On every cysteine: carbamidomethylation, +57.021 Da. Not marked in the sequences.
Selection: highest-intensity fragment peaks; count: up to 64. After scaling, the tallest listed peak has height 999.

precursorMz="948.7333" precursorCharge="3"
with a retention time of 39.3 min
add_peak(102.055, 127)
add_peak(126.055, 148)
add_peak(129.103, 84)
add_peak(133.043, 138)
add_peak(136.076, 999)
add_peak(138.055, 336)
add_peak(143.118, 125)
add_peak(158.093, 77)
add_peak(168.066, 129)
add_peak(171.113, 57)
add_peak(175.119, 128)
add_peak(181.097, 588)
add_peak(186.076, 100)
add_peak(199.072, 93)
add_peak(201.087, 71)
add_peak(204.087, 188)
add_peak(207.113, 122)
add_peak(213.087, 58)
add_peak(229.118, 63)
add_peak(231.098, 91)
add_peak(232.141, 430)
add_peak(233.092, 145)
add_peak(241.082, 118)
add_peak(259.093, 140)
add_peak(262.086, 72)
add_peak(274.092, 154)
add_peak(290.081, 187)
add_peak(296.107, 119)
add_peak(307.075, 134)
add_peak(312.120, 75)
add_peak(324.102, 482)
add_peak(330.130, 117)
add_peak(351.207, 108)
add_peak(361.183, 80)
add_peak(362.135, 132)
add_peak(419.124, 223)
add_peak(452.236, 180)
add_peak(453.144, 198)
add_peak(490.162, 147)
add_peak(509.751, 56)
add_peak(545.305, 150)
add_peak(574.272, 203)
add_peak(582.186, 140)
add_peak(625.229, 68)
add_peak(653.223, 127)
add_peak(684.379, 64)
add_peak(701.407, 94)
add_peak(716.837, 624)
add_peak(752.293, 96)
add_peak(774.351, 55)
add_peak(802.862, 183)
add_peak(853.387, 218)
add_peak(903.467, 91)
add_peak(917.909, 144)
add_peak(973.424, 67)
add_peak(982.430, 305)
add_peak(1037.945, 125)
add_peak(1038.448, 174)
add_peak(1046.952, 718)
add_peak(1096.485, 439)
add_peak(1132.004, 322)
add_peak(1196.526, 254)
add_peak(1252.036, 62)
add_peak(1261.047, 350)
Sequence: YCEEAVEEETGDGLDEDSDRAIEGR
Estimated confidence: 99%
Elemental formula: C113H174N32O52S
Calculated monoisotopic mass: 2843.1676 Da
Precursor mass error: +3.7 ppm
Source protein: Prothrombin (F2, P00734)
Position in protein: 290-314
Organism: Homo sapiens
Measured neutral mass: 2843.178 Da
Peak annotations: [(102.055, "Imm-E"), (133.043, "Imm-C(cam)"), (136.076, "Imm-Y"), (143.118, "internal-AV-CO"), (158.093, "y1-NH3"), (171.113, "internal-AV"), (175.119, "y1"), (181.097, "y3++"), (201.087, "internal-EA"), (213.087, "internal-ET-H2O"), (229.118, "internal-VE"), (231.098, "internal-ET"), (232.141, "y2"), (241.082, "internal-EE-H2O"), (259.093, "internal-EE"), (262.086, "internal-CE-CO"), (290.081, "internal-CE"), (296.107, "a2"), (312.120, "internal-EEA-H2O"), (324.102, "b2"), (330.130, "internal-EEA"), (351.207, "y6++"), (361.183, "y3"), (419.124, "internal-CEE"), (452.236, "y8++"), (453.144, "b3"), (490.162, "internal-CEEA"), (509.751, "y9++"), (545.305, "y5"), (574.272, "y10++"), (582.186, "b4"), (625.229, "a5"), (653.223, "b5"), (684.379, "y6-NH3"), (701.407, "y6"), (716.837, "y13++"), (752.293, "b6"), (774.351, "y14++"), (802.862, "y15++"), (853.387, "y16++"), (903.467, "y8"), (917.909, "y17++"), (973.424, "y18-H2O++"), (982.430, "y18++"), (1037.945, "y19-H2O++"), (1038.448, "y19-H2O++ isotope"), (1046.952, "y19++"), (1096.485, "y20++"), (1132.004, "y21++"), (1196.526, "y22++"), (1252.036, "y23-H2O++"), (1261.047, "y23++")]

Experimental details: The sample is from Homo sapiens. Conditions of this sample: material: plasma; extract: strong anion exchange eluate, 0.8 M NaCl, chondroitinase ABC; method: Q Exactive, HCD. Note that fragmentation was by HCD.